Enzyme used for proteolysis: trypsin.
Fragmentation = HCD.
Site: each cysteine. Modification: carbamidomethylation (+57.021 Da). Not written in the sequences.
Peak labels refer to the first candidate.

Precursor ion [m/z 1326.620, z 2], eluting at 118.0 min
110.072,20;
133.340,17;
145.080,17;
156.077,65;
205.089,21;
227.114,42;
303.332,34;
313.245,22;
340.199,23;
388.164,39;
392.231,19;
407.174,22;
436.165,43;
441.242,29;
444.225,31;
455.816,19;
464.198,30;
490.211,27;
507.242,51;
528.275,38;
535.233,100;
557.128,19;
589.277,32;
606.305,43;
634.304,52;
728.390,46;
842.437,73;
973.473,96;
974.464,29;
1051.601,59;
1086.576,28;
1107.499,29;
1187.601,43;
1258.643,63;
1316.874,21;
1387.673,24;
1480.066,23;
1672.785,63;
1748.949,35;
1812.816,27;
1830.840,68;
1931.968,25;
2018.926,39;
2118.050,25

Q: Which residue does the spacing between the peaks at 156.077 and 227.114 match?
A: Here the gap is 71.037, a match for alanine (A) with its residue mass of 71.037.

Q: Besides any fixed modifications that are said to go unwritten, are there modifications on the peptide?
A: No, there is none to report.

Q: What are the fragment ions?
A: 156.08 y(1) | 227.11 y(2) | 340.20 y(3) | 441.24 y(4) | 528.28 y(5) | 728.39 y(7) | 842.44 y(8) | 973.47 y(9) | 1086.58 y(10) | 1187.60 y(11) | 1258.64 y(12) | 1387.67 y(13) | 1672.79 y(17) | 1830.84 y(19) | 2018.93 y(21) | 2118.05 y(22) | 388.16 b(4) | 535.23 b(5) | 634.30 b(6) | 606.31 a(6) | 407.17 internal-CFV | 436.17 internal-AGCF | 464.20 internal-GCFV | 110.07 Imm-H

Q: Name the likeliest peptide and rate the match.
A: VAGCFVSTGTGGGNEATIMNSLSTLAH, probability 99%

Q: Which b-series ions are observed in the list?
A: b4, b5 and b6.

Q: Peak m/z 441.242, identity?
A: m/z 441.242 is labelled y(4), which refers to the last 4 residues (TLAH), charge 1+.

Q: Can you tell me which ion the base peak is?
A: At m/z 535.233 the ion is b(5), which denotes the first 5 residues (VAGCF), charge 1+.

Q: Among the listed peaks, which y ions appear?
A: y1, y2, y3, y4, y5, y7, y8, y9, y10, y11, y12, y13, y17, y19, y21 and y22.